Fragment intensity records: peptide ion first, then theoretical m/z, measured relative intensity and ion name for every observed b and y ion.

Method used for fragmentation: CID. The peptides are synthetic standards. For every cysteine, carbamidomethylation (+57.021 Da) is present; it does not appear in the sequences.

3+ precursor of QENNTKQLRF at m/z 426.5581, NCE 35
166.0863 15 y1
218.1394 1 y3^2
258.1085 3 b2
282.1686 16 y4^2
322.1874 12 y2
346.2161 25 y5^2
358.1721 5 b6^2
396.7400 99 y6^2
422.2014 3 b7^2
435.2714 45 y3
453.7614 30 y7^2
478.7434 1 b8^2
486.1943 1 b4
510.7829 100 y8^2
556.7940 5 b9^2
563.3300 94 y4
575.3042 13 y9^2
587.2420 3 b5
691.4250 3 y5
715.3369 3 b6
792.4727 1 y6
843.3955 1 b7
906.5156 1 y7

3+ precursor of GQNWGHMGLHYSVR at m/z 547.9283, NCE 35
175.1190 1 y1
186.0873 7 b2
274.1874 2 y2
300.1302 3 b3
331.1745 7 y5^2
361.2194 5 y3
387.7165 1 y6^2
406.1689 1 b7^2
416.2272 5 y7^2
434.6796 1 b8^2
481.7475 9 y8^2
486.2096 26 b4
491.2216 2 b9^2
524.2827 13 y4
543.2310 1 b5
550.2769 1 y9^2
559.7510 5 b10^2
578.7877 50 y10^2
641.2827 3 b11^2
661.3416 5 y5
671.8273 41 y11^2
680.2899 3 b6
684.7988 1 b12^2
728.8488 100 y12^2
734.3329 2 b13^2
774.4257 1 y6
792.8781 2 y13^2
811.3304 2 b7
831.4471 5 y7
868.3519 1 b8
962.4877 3 y8
981.4360 3 b9
1099.5465 1 y9
1118.4949 1 b10
1156.5680 1 y10

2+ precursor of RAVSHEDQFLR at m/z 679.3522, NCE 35
228.1455 1 b2
276.1561 1 b5^2
288.2030 2 y2
327.2139 1 b3
340.6774 1 b6^2
398.1908 3 b7^2
404.2034 1 y6^2
414.2459 2 b4
435.2714 2 y3
462.2201 12 b8^2
472.7329 2 y7^2
516.2489 6 y8^2
535.7543 16 b9^2
551.3049 8 b5
563.3300 100 y4
592.2964 6 b10^2
601.3016 4 y10^2
680.3475 1 b6
795.3744 96 b7
807.3995 3 y6
923.4330 3 b8
944.4584 3 y7
1031.4905 4 y8
1070.5013 4 b9
1130.5588 6 y9
1183.5854 12 b10
1201.5961 9 y10

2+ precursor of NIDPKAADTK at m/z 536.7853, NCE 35
228.1343 14 b2
248.1605 52 y2
253.1345 1 y5^2
317.1819 1 y6^2
343.1612 15 b3
363.1874 1 y3
365.7083 14 y7^2
413.2087 1 b8^2
423.2218 11 y8^2
434.2245 1 y4
440.2140 1 b4
479.7638 4 y9^2
505.2617 4 y5
568.3090 1 b5
633.3566 1 y6
639.3461 1 b6
710.3832 2 b7
730.4094 64 y7
825.4101 100 b8
845.4363 30 y8
926.4578 3 b9
958.5204 1 y9

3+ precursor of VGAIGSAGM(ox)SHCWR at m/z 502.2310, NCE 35
157.0972 6 b2
175.1190 1 y1
181.1028 1 y2^2
228.1343 16 b3
261.1181 1 y3^2
329.6476 1 y4^2
341.2183 15 b4
361.1983 1 y2
373.1636 1 y5^2
398.2398 2 b5
475.1920 10 y7^2
485.2718 4 b6
492.7320 8 b11^2
510.7105 5 y8^2
521.2289 1 y3
554.2266 18 y9^2
556.3090 2 b7
572.7473 1 b12^2
582.7373 100 y10^2
613.3304 2 b8
639.2794 33 y11^2
658.2878 1 y4
665.7870 1 b13^2
674.7979 38 y12^2
703.3086 46 y13^2
745.3198 1 y5
760.3658 1 b9
847.3978 1 b10
892.3552 1 y6
949.3767 1 y7
1020.4138 1 y8
1107.4458 1 y9
1164.4673 1 y10

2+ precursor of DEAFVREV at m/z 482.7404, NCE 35
245.0768 66 b2
247.1288 4 y2
316.1139 56 b3
325.1870 1 y5^2
359.6796 1 b6^2
360.7056 5 y6^2
403.2299 52 y3
424.2009 12 b7^2
425.2269 6 y7^2
463.1823 44 b4
502.2984 100 y4
562.2507 26 b5
649.3668 77 y5
718.3519 16 b6
720.4039 84 y6
847.3945 15 b7
849.4465 1 y7

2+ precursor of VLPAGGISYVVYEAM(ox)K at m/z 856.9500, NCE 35
294.1482 1 y2
310.2125 1 b3
365.1853 1 y3
381.2496 1 b4
438.2711 1 b5
494.2279 2 y4
495.2926 1 b6
509.7493 1 y8^2
553.2654 1 y9^2
608.3766 3 b7
609.8074 1 y10^2
638.3181 1 y11^2
657.2913 5 y5
666.8289 1 y12^2
695.4086 1 b8
702.3474 1 y13^2
750.8738 100 y14^2
756.3597 3 y6
807.4158 1 y15^2
858.4720 1 b9
957.5404 2 b10
1018.4914 3 y8
1056.6088 3 b11
1105.5234 9 y9
1218.6075 1 y10
1219.6721 2 b12
1275.6289 2 y11
1332.6504 3 y12
1348.7147 1 b13
1403.6875 1 y13
1419.7518 1 b14
1500.7402 3 y14
1566.7872 1 b15
1613.8243 1 y15

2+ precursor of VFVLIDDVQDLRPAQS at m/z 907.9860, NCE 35
305.1456 1 y3
346.2125 2 b3
402.1983 59 y4
459.2966 3 b4
507.2724 1 y9^2
558.2994 57 y5
564.7858 1 y10^2
572.3807 4 b5
622.2993 1 y11^2
671.3835 14 y6
678.8413 1 y12^2
687.4076 2 b6
707.3904 2 b12^2
735.3834 1 y13^2
786.4105 19 y7
791.4354 1 b14^2
802.4345 3 b7
855.4647 16 b15^2
858.4518 1 y15^2
914.4690 3 y8
1013.5374 4 y9
1029.5615 9 b9
1128.5643 5 y10
1144.5885 9 b10
1243.5913 12 y11
1257.6725 30 b11
1356.6754 4 y12
1413.7737 100 b12
1469.7594 2 y13
1568.8279 1 y14
1581.8635 2 b14

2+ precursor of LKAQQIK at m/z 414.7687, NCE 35
147.1128 21 y1
221.1446 1 b4^2
242.1863 11 b2
260.1969 12 y2
285.1739 5 b5^2
294.1792 50 y5^2
313.2234 6 b3
341.7159 5 b6^2
358.2267 7 y6^2
388.2554 16 y3
441.2820 6 b4
516.3140 26 y4
569.3406 7 b5
587.3511 100 y5
682.4246 14 b6
715.4461 2 y6

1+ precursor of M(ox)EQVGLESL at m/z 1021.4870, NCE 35
405.1439 15 b3
461.2606 1 y4
504.2122 37 b4
518.2820 3 y5
561.2337 7 b5
617.3505 26 y6
674.3178 43 b6
745.4091 23 y7
803.3604 100 b7
874.4517 2 y8
890.3924 63 b8

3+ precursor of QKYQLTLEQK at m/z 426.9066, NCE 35
129.0840 6 b2^2
147.1128 6 y1
210.6157 1 b3^2
257.1608 10 b2
259.1526 14 y4^2
275.1714 43 y2
309.6765 27 y5^2
331.1870 29 b5^2
366.2185 12 y6^2
381.7109 26 b6^2
404.2140 39 y3
420.2242 5 b3
430.2478 1 y7^2
438.2529 3 b7^2
502.7742 24 b8^2
511.7795 11 y8^2
517.2980 97 y4
548.2827 7 b4
566.8035 14 b9^2
575.8270 16 y9^2
618.3457 100 y5
661.3668 8 b5
731.4298 12 y6
762.4145 2 b6
859.4883 1 y7
875.4985 1 b7
1004.5411 1 b8
1022.5517 1 y8

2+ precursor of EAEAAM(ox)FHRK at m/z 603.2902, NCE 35
201.0870 10 b2
303.2139 36 y2
330.1296 8 b3
367.6920 8 y5^2
438.7291 57 y7^2
440.2728 22 y3
472.2038 16 b5
503.2504 23 y8^2
530.2375 50 b9^2
538.7689 100 y9^2
587.3412 64 y4
734.3766 15 y5
766.3076 8 b7
805.4138 19 y6
876.4509 18 y7
903.3665 30 b8
1005.4935 6 y8
1059.4677 26 b9